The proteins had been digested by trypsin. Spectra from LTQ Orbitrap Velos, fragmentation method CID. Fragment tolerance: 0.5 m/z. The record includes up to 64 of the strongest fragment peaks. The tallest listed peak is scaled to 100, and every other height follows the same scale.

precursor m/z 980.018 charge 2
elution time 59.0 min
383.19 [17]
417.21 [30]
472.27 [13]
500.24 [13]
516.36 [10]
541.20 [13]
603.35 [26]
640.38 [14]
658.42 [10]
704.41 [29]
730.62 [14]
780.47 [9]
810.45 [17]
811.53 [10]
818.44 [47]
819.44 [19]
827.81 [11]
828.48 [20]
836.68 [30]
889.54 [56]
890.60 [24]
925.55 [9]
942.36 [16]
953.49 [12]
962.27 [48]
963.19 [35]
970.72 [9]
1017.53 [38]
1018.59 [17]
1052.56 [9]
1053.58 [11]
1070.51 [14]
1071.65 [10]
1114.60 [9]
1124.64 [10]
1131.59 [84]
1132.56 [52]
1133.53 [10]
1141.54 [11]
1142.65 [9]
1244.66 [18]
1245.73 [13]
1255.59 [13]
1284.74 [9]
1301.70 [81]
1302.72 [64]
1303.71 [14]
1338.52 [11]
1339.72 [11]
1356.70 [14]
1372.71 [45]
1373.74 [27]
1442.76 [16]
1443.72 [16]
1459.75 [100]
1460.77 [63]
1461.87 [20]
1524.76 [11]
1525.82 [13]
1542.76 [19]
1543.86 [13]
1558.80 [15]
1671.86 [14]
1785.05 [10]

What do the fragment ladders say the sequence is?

Neutral precursor mass: 1958.021 Da, from m/z 980.018 at charge 2+.

y-ion ladder, read starting at the C-terminus, from H2O plus a proton (19.018):
y ion 417.21: +398.19 = unidentified residues
y ion 516.36: +99.15 = V
y ion 603.35: +86.99 = S
y ion 704.41: +101.06 = T
y ion 818.44: +114.03 = N
y ion 889.54: +71.10 = A
y ion 1017.53: +127.99 = K/Q
y ion 1131.59: +114.06 = N
y ion 1244.66: +113.07 = L/I
y ion 1301.70: +57.04 = G
y ion 1372.71: +71.01 = A
y ion 1459.75: +87.04 = S
y ion 1558.80: +99.05 = V
From the final y ion to the whole peptide (MH+): 400.23 = unidentified residues

We read the b series from the N-terminus, starting from a proton (1.007):
b ion 500.24: +499.23 = unidentified residues
b ion 658.42: +158.18 = a gap that could be A + S, or G + T
b ion 828.48: +170.06 = a gap that could be A + V, or G + L/I
b ion 1070.51: +242.03 = a gap that could be E + L/I, or K/Q + N
b ion 1141.54: +71.03 = A
b ion 1255.59: +114.05 = N
b ion 1356.70: +101.11 = T
b ion 1443.72: +87.02 = S
b ion 1542.76: +99.04 = V
b ion 1785.05: +242.29 = a gap that could be E + L/I, or K/Q + N
From: last b ion; to: whole peptide (MH+ - H2O); difference: 155.97 = R

Combined: [400.23]VSAGLN(K/Q)ANTSV[242.29]R. These steps give only the mass of each gap. Mass does not tell L from I, so L stands for either.

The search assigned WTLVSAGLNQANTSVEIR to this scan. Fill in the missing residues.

400.23 = WTL (calculated 400.211)
242.29 = EI (calculated 242.127)
Calculated mass 1958.022 Da; observed 1958.021 Da.

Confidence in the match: 0.99
Peak annotations: 383.19 [b3-H2O]; 417.21 [y3]; 472.27 [a4]; 500.24 [b4]; 516.36 [y4]; 603.35 [y5]; 640.38 [b6-H2O]; 658.42 [b6]; 704.41 [y6]; 730.62 [y14^2]; 810.45 [b8-H2O]; 811.53 [b8-H2O isotope]; 818.44 [y7]; 819.44 [y7 isotope]; 828.48 [b8]; 836.68 [y16^2]; 889.54 [y8]; 890.60 [y8 isotope]; 925.55 [b9-NH3]; 1017.53 [y9]; 1018.59 [y9 isotope]; 1052.56 [b10-H2O]; 1053.58 [b10-NH3]; 1070.51 [b10]; 1071.65 [b10 isotope]; 1124.64 [b11-NH3]; 1131.59 [y10]; 1132.56 [y10 isotope]; 1141.54 [b11]; 1142.65 [b11 isotope]; 1244.66 [y11]; 1245.73 [y11 isotope]; 1255.59 [b12]; 1301.70 [y12]; 1302.72 [y12 isotope]; 1339.72 [b13-NH3]; 1356.70 [b13]; 1372.71 [y13]; 1373.74 [y13 isotope]; 1442.76 [y14-NH3]; 1443.72 [b14]; 1459.75 [y14]; 1460.77 [y14 isotope]; 1524.76 [b15-H2O]; 1525.82 [b15-NH3]; 1542.76 [b15]; 1543.86 [b15 isotope]; 1558.80 [y15]; 1671.86 [y16 or b16]; 1785.05 [b17]